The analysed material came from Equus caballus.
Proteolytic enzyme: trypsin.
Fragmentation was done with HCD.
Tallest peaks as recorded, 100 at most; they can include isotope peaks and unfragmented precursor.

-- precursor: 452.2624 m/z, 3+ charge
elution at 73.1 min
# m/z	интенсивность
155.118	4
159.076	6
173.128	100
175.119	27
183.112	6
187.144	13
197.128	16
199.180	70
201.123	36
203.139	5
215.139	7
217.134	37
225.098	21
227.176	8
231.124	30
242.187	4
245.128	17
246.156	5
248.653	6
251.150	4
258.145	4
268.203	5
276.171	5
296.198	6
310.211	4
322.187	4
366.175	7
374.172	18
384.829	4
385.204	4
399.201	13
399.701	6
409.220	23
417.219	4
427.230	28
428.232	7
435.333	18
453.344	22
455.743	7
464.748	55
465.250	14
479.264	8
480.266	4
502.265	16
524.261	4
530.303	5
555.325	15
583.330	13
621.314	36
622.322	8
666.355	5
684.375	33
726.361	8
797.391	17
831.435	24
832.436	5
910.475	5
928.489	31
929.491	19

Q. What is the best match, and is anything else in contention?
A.
#1 LLTVPFEKHSAL - 0.99

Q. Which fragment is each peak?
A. 199.180 -> a2 | 203.139 -> y2 | 227.176 -> b2 | 310.211 -> b3-H2O | 374.172 -> internal-PFE | 409.220 -> y4-H2O | 427.230 -> y4 | 428.232 -> y4 isotope | 455.743 -> y8-H2O²⁺ | 464.748 -> y8²⁺ | 465.250 -> y8²⁺ isotope | 502.265 -> internal-PFEK | 555.325 -> y5 | 666.355 -> y6-H2O | 684.375 -> y6 | 726.361 -> internal-PFEKHS | 831.435 -> y7 | 832.436 -> y7 isotope | 910.475 -> y8-H2O | 928.489 -> y8 | 929.491 -> y8 isotope

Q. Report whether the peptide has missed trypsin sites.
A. 1 (after K8).

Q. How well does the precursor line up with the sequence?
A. Theoretical m/z = 452.2625, thus error = -0.2 ppm.

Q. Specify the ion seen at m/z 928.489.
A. m/z 928.489 is due to y8, that is, the last 8 residues (PFEKHSAL), charge 1+.

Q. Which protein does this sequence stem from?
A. 6-phosphogluconolactonase (PGLS, F6RL46), residues 240 to 251.